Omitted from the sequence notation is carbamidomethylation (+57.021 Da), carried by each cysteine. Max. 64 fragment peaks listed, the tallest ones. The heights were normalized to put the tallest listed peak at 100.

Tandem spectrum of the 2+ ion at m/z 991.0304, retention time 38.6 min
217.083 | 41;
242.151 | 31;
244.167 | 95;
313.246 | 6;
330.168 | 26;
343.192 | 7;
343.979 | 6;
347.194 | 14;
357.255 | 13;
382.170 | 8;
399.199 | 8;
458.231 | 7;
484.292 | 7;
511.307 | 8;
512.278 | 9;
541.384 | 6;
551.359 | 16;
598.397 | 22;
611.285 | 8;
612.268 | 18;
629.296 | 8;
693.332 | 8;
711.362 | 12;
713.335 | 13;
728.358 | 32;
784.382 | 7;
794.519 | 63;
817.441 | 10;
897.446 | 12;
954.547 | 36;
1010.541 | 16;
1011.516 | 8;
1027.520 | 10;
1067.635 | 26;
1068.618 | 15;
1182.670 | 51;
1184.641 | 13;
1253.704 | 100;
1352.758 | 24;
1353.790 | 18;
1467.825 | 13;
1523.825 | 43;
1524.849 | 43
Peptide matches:
  SELQGNVADLCPVGALLPK (prob. 99%)
Explained intensity: 74%
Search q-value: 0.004
Stretches of unproven order: S1-E2, G5-N6, P12-V13, A15-L16, P18-K19
Peak annotations: {"244.167": "y2", "357.255": "y3", "541.384": "y5", "598.397": "y6", "794.519": "y8", "954.547": "y9", "1067.635": "y10", "1182.670": "y11", "1253.704": "y12", "1352.758": "y13", "1523.825": "y15", "217.083": "b2", "330.168": "b3", "458.231": "b4", "629.296": "b6", "728.358": "b7", "1027.520": "b10", "817.441": "y16-H2O++", "611.285": "b6-H2O", "612.268": "b6-NH3", "242.151": "int LQ", "399.199": "int QGNV", "551.359": "int PVGALL"}

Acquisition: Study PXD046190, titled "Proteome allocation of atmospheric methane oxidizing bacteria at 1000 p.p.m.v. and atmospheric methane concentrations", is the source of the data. Organisms in this study: Methylocystis rosea SV97 and Methylocapsa palsarum. Sample conditions: strain: MG08; material: cells from filter culture. Proteins were cut into peptides with trypsin. Instrument: Orbitrap Exploris 480 (fragmentation by HCD).